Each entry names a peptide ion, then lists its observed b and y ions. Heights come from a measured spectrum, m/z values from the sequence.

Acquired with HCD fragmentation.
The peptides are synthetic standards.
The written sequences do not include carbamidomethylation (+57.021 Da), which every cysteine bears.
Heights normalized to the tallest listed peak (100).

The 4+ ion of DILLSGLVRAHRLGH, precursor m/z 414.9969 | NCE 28
690.38 <1> y6
658.39 <22> y12^2
619.34 <1> y5
601.85 <100> y11^2
558.33 <15> y10^2
529.82 <2> y9^2
482.30 <1> b13^3
482.28 <1> y4
476.96 <1> y13^3
473.28 <2> y8^2
455.29 <1> b4
439.26 <4> y12^3
423.74 <1> y7^2
401.57 <8> y11^3
372.56 <1> y10^3
353.55 <1> y9^3
342.20 <2> b3
229.12 <10> b2
213.10 <1> y2
156.08 <3> y1

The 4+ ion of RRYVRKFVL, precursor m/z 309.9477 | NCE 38
731.44 <7> b5
575.34 <36> b4
503.81 <5> b7^2
476.27 <4> b3
430.27 <15> b6^2
366.22 <100> b5^2
336.21 <14> b7^3
313.21 <12> b2
288.17 <18> b4^2
287.18 <70> b6^3
244.49 <28> b5^3
238.64 <12> b3^2
157.11 <56> b2^2
132.10 <74> y1

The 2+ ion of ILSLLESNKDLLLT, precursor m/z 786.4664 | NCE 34
1345.76 <5> y12
1339.78 <28> b12
1258.73 <1> y11
1226.70 <71> b11
1145.64 <7> y10
1113.61 <78> b10
1032.56 <8> y9
998.59 <6> b9
903.51 <5> y8
870.49 <4> b8
816.48 <3> y7
756.45 <5> b7
702.44 <4> y6
669.42 <7> b6
613.85 <5> b11^2
557.31 <23> b10^2
540.38 <7> b5
427.29 <29> b4
314.21 <81> b3
233.15 <55> y2
227.18 <100> b2
120.07 <13> y1

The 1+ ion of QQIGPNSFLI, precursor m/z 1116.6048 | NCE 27
985.51 <38> b9
872.43 <32> b8
860.49 <72> y8
747.40 <100> y7
725.36 <9> b7
690.38 <59> y6
638.33 <9> b6
427.23 <6> b4
370.21 <11> b3
257.12 <14> b2

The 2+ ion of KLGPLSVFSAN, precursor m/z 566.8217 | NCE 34
1000.58 <15> b10
929.55 <12> b9
842.51 <15> b8
695.45 <23> b7
596.38 <9> b6
509.34 <7> b5
438.20 <5> y4
299.21 <2> b3
291.13 <7> y3
242.19 <3> b2
204.10 <23> y2
133.06 <100> y1

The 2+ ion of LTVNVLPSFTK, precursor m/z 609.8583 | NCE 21
1105.63 <7> y10
1072.60 <1> b10
1004.58 <42> y9
971.56 <1> b9
905.51 <60> y8
824.49 <1> b8
791.47 <28> y7
737.46 <1> b7
692.40 <100> y6
640.40 <18> b6
579.31 <99> y5
553.32 <14> y10^2
527.32 <39> b5
502.79 <63> y9^2
453.26 <3> y8^2
428.25 <18> b4
395.23 <2> y3
314.21 <4> b3
248.16 <6> y2
215.14 <52> b2
147.11 <3> y1

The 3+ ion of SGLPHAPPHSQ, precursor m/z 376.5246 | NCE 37
773.37 <4> y7
636.31 <20> y6
565.27 <100> y5
468.22 <38> y4
435.71 <5> y8^2
387.19 <9> y7^2
371.17 <36> y3
355.20 <5> b4
258.14 <7> b3
246.63 <7> b5^2
234.11 <32> y2
147.08 <19> y1
145.06 <16> b2